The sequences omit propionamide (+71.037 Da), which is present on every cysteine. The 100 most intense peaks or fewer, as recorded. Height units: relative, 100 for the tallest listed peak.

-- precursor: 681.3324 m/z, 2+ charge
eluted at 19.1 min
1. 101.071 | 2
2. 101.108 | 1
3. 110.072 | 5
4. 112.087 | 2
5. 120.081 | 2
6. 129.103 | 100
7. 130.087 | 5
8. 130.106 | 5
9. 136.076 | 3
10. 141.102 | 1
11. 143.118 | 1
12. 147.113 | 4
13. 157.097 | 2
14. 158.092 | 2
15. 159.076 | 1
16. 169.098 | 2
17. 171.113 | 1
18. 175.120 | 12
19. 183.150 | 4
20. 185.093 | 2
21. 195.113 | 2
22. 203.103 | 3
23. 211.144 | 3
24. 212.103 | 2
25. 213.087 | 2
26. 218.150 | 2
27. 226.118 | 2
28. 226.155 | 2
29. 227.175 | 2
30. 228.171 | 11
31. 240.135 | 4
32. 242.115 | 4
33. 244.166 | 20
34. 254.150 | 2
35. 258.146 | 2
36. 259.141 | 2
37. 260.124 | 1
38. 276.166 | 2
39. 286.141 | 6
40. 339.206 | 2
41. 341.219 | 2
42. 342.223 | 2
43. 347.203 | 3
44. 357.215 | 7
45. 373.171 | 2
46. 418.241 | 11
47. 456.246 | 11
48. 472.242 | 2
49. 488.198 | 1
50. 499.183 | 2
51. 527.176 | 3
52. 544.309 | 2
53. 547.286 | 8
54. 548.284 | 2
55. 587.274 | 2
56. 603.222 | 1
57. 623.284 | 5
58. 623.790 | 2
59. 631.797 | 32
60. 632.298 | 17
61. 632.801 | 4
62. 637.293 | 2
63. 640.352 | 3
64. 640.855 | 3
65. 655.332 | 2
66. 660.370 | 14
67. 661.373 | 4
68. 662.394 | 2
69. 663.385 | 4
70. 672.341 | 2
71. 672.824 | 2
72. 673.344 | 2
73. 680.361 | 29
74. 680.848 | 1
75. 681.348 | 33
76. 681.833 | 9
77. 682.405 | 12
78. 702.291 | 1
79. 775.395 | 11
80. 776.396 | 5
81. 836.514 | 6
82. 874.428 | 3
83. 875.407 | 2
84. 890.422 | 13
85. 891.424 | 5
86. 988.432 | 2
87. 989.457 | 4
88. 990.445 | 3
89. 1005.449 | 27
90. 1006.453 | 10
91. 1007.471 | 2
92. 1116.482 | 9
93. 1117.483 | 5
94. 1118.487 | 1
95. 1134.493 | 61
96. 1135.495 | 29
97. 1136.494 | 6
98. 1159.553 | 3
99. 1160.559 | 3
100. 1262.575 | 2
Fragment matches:
175.120,y1
276.166,y2
347.203,y3
418.241,y4
547.286,y5
660.370,y6
775.395,y7
890.422,y8
1005.449,y9
1134.493,y10
1262.575,y11
631.797,y11++
228.171,b2
357.215,b3
472.242,b4
587.274,b5
702.291,b6
158.092,y1-NH3
259.141,y2-NH3
988.432,y9-NH3
1116.482,y10-H2O
623.284,y11-NH3++
211.144,b2-NH3
339.206,b3-H2O
672.824,p-NH3++
240.135,int. KE-H2O
258.146,int. KE
373.171,int. KED
488.198,int. KEDD
101.108,immonium K
112.087,immonium R-NH3
623.790,y11-NH3++ isotope
632.298,y11++ isotope
632.801,y11++ 2nd isotope
661.373,y6 isotope
776.396,y7 isotope
891.424,y8 isotope
1006.453,y9 isotope
1117.483,y10-H2O isotope
1118.487,y10-H2O 2nd isotope
1135.495,y10 isotope
1136.494,y10 2nd isotope
Best match: VKEDDDLEAATR (0.99)
Modified residues: none; Error: +2.4 ppm; Share of listed intensity explained: 50%; Bond coverage: 11 of 11; Observed mass: 1360.650 Da; Residues whose order the peaks leave open: none

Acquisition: Proteins were digested with trypsin. Run on Q Exactive.